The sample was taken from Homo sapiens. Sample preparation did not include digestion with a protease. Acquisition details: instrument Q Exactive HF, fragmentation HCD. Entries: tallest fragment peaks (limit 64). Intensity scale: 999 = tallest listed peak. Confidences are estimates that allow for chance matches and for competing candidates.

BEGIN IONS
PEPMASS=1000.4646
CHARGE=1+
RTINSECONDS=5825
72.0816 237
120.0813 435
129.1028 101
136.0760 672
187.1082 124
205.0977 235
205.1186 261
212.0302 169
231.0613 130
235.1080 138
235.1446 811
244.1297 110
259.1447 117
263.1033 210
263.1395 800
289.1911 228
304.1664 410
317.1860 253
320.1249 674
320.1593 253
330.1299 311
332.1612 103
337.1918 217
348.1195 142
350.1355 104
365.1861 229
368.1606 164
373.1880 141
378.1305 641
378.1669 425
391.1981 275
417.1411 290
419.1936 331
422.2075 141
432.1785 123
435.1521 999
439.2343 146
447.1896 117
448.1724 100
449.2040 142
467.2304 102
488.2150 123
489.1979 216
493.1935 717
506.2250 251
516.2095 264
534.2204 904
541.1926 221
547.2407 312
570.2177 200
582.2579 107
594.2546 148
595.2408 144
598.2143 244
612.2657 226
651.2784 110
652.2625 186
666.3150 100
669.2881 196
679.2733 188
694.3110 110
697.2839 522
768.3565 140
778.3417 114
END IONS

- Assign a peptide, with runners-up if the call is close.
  {"YVDDFGVSV": 0.99}

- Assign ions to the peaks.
  V immonium	72.0816
F immonium	120.0813
Y immonium	136.0760
y2-H2O	187.1082
y2	205.1186
a2	235.1446
GVS internal	244.1297
b2	263.1395
FGV internal	304.1664
DFG internal	320.1249
VDD internal	330.1299
DDF internal	378.1305
b3	378.1669
FGVS internal	391.1981
DFGV internal	419.1936
DDFG internal	435.1521
b4	493.1935
a6	669.2881
b6-H2O	679.2733
b6	697.2839
b7-H2O	778.3417

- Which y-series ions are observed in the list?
  y2.